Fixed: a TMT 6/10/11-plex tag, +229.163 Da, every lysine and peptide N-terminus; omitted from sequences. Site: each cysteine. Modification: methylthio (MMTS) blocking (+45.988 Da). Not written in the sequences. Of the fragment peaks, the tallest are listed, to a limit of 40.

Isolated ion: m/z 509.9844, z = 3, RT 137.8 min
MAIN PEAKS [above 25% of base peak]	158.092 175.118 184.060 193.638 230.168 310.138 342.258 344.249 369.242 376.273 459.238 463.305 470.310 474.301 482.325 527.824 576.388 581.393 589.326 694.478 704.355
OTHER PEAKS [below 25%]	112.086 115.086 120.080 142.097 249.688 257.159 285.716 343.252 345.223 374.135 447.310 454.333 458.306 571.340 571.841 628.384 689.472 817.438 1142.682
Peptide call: RIVLIDDSIVR, probability 0.99
Modifications: only the fixed ones; Elemental formula: C65[13C]4H123N18[15N]O19; Intensity explained: 55%; Bonds covered: 7 of 10; Measured neutral mass: 1526.931 Da; Order not fixed by the main ion series: I2-L4, I9-V10
What each peak is:
m/z 175.118: y1
m/z 474.301: y4
m/z 589.326: y5
m/z 704.355: y6
m/z 817.438: y7
m/z 1142.682: y10
m/z 571.841: y10²⁺
m/z 193.638: b1²⁺
m/z 470.310: b6²⁺
m/z 527.824: b7²⁺
m/z 571.340: b8²⁺
m/z 158.092: y1-NH3
m/z 257.159: y2-NH3
m/z 482.325: b2-NH3
m/z 581.393: b3-NH3
m/z 694.478: b4-NH3
m/z 112.086: Imm-R-NH3
m/z 230.168: cleaved tag

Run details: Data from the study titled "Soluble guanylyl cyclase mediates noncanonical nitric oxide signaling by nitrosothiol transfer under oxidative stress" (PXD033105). Organisms in this study: Mus musculus and Rattus norvegicus. The study asks how soluble guanylyl cyclase (GC1) alpha subunit transfers nitrosothiols to other proteins (transnitrosation) under oxidative stress, including to oxidized thioredoxin 1 and RhoA. Cysteine S-nitrosation targets were identified by TMT-labelled quantitative proteomics with biotin-switch enrichment of modified peptides. Digestion enzyme: trypsin. The data come from Q Exactive HF.